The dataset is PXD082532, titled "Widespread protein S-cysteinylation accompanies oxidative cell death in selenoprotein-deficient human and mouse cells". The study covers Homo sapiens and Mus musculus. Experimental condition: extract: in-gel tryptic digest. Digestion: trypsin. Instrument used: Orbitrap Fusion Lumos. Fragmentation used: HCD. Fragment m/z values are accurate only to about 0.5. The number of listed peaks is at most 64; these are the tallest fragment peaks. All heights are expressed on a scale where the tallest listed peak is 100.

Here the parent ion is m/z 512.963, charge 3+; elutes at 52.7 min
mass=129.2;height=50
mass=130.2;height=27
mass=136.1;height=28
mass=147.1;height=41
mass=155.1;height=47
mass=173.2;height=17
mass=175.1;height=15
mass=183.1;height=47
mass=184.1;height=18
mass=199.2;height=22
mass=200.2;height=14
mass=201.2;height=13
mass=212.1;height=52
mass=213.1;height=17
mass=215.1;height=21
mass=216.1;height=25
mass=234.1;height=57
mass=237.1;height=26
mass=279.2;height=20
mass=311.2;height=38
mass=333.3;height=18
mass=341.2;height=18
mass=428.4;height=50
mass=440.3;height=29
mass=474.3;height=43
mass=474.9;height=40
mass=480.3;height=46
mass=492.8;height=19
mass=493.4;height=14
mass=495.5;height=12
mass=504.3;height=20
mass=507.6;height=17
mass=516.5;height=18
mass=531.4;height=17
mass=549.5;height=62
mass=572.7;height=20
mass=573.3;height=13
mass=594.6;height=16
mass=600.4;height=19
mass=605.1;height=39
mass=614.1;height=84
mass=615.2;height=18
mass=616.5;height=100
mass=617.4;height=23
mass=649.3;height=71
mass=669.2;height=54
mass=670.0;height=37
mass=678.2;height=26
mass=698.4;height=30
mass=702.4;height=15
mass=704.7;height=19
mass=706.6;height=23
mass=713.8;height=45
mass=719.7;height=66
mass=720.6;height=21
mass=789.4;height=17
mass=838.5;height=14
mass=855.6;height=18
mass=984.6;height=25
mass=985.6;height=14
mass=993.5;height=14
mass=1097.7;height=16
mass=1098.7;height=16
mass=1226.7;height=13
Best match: (+26)-VGQEIEVRPGIVSK (85%); alternatively something else (15%)
Bond coverage: 10 of 13
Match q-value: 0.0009
Residues the ladder does not order: V7-R8, P9-I11
Peak labels:
129.2: y1-H2O
147.1: y1
155.1: a2
183.1: b2
216.1: y2-H2O
234.1: y2
311.2: b3
333.3: y3
428.4: y8++
440.3: b4
492.8: y9++
549.5: y10++
600.4: y6
614.1: y11++
678.2: y12++
706.6: y13++
838.5: y8-NH3
855.6: y8
984.6: y9
985.6: y9 isotope
1097.7: y10
1226.7: y11